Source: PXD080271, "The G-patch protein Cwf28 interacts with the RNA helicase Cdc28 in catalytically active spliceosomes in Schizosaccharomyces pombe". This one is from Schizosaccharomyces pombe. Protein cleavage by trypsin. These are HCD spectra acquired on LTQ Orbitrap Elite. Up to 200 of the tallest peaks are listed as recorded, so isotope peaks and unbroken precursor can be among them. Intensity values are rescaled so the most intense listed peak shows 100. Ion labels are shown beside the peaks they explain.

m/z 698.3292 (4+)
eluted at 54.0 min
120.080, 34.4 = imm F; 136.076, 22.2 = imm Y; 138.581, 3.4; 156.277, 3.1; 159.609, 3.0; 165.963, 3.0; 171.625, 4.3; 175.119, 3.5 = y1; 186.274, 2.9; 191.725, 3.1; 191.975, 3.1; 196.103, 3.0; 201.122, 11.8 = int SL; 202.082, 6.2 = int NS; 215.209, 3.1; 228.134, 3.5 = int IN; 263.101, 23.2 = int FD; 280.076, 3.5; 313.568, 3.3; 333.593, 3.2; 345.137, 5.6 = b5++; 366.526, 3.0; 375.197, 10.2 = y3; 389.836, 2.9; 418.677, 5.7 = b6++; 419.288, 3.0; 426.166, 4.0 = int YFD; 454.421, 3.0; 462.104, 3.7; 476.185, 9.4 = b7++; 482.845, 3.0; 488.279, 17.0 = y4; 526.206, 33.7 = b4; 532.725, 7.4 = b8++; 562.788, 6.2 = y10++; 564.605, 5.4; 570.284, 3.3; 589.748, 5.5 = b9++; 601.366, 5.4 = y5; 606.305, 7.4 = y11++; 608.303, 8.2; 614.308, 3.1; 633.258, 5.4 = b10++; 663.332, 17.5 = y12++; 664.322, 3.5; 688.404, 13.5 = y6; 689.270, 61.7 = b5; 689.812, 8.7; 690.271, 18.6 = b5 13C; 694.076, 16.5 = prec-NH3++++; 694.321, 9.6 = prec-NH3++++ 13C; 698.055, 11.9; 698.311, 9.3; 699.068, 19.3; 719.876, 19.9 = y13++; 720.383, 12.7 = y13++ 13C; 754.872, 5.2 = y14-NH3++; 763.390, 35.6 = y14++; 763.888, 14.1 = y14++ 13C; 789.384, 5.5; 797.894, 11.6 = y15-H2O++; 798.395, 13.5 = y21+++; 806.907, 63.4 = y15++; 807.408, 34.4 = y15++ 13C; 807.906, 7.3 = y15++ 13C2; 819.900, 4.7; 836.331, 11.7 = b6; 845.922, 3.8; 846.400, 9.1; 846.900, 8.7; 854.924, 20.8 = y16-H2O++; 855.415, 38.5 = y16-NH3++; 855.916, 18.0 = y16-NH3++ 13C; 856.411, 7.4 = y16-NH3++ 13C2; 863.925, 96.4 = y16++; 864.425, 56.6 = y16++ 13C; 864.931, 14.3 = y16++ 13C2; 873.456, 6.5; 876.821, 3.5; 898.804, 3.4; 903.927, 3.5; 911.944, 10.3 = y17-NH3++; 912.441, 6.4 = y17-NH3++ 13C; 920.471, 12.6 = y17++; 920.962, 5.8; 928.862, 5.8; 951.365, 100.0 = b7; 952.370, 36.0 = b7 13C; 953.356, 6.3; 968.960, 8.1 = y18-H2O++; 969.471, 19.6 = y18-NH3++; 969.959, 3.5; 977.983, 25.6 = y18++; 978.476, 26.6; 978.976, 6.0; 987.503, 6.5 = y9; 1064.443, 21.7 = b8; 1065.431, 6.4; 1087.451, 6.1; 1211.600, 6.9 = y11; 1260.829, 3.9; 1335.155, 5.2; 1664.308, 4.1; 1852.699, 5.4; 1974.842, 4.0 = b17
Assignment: HMEQYFDINSSLNSHNGQSLLAER
Chance of being right: 0.99
Modifications: none
Chemical formula: C118H180N36O41S
Calculated monoisotopic mass: 2789.2827 Da
Precursor mass error: +1.8 ppm
Share of listed intensity explained: 81%
Organism: Schizosaccharomyces pombe
Precursor neutral mass: 2789.288 Da
Residues the ladder does not order: H1-E3, N16-G17, A22-E23